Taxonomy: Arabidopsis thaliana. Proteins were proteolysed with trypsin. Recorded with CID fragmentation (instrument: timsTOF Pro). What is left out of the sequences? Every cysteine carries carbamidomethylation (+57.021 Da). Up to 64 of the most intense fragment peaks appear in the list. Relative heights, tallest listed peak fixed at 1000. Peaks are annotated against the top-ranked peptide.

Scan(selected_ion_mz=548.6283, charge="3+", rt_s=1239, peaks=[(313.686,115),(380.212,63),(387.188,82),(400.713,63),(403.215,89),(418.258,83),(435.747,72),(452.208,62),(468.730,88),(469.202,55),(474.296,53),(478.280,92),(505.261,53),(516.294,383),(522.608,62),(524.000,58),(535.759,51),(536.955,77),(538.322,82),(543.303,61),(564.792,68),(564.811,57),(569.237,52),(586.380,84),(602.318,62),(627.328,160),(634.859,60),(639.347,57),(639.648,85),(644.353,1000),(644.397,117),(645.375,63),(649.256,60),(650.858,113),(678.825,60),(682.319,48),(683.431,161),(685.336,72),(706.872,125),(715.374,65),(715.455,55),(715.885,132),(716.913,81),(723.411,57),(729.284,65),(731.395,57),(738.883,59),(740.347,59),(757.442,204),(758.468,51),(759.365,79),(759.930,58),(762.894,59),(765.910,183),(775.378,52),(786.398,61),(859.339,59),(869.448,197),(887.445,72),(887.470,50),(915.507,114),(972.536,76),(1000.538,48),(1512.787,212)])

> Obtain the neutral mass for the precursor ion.
It comes to 1642.863 Da, via (m/z − 1.00728) × 3.

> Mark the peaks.
387.188	int(EEK)
403.215	y3+
516.294	y4+
564.792	b10++
627.328	y5-NH3+
644.353	y5+
650.858	y11++
706.872	y12-NH3++
715.374	y12++
757.442	y6+
765.910	y13++
869.448	b8-H2O+
887.445	b8+
915.507	y8+
1000.538	b9+
1512.787	y13-H2O+

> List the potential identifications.
1. LTEEKQSAIQLNNR: 99%

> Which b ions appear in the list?
b8, b9 and b10.

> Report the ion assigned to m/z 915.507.
At m/z 915.507: y8+, corresponding to the last 8 residues (SAIQLNNR), charge 1+.

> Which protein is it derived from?
Vesicle-associated protein 1-1 (PVA11, Q8VZ95), residues 201 to 214; number of other genes with the same peptide: 2.

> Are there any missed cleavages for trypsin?
Missed sites: 1, after K5.